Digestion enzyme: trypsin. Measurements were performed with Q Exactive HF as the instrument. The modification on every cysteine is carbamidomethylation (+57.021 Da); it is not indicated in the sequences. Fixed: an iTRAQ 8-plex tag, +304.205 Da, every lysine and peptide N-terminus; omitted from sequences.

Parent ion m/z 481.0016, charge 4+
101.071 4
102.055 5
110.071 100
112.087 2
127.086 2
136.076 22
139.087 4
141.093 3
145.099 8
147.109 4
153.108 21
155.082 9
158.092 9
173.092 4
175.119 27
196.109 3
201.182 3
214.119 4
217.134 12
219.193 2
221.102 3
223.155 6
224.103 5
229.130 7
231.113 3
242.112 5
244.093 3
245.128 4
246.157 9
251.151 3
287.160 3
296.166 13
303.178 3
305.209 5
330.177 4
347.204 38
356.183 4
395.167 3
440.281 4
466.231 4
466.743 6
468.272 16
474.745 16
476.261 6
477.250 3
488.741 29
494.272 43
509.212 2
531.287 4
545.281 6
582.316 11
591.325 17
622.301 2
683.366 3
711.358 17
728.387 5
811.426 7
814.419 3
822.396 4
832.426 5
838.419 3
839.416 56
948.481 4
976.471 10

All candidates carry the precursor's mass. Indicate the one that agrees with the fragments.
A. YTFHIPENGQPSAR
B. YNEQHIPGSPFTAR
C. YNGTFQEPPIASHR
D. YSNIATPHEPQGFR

Pick B, YNEQHIPGSPFTAR.

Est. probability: 99%
Peaks accounted for: 101.071 [imm. Q]; 102.055 [imm. E]; 110.071 [imm. H]; 112.087 [imm. R-NH3]; 127.086 [internal PG-CO]; 136.076 [imm. Y]; 155.082 [internal PG]; 158.092 [y1-NH3]; 173.092 [internal TA]; 175.119 [y1]; 217.134 [internal PF-CO]; 223.155 [internal HI-CO]; 224.103 [internal PGS-H2O]; 229.130 [y2-NH3]; 242.112 [internal PGS]; 244.093 [internal NE]; 245.128 [internal PF]; 246.157 [y2]; 251.151 [internal HI]; 287.160 [y5-H2O++]; 296.166 [y5++]; 305.209 [intact tag]; 330.177 [y3-NH3]; 347.204 [y3]; 395.167 [internal EQH]; 440.281 [a1]; 468.272 [b1]; 476.261 [y4-H2O]; 477.250 [y4-NH3]; 488.741 [b5++]; 494.272 [y4]; 545.281 [b6++]; 582.316 [b2]; 591.325 [y5]; 683.366 [a3]; 711.358 [b3]; 811.426 [a4]; 814.419 [y8-H2O]; 822.396 [b4-NH3]; 832.426 [y8]; 838.419 [b12++]; 839.416 [b4]; 948.481 [a5]; 976.471 [b5]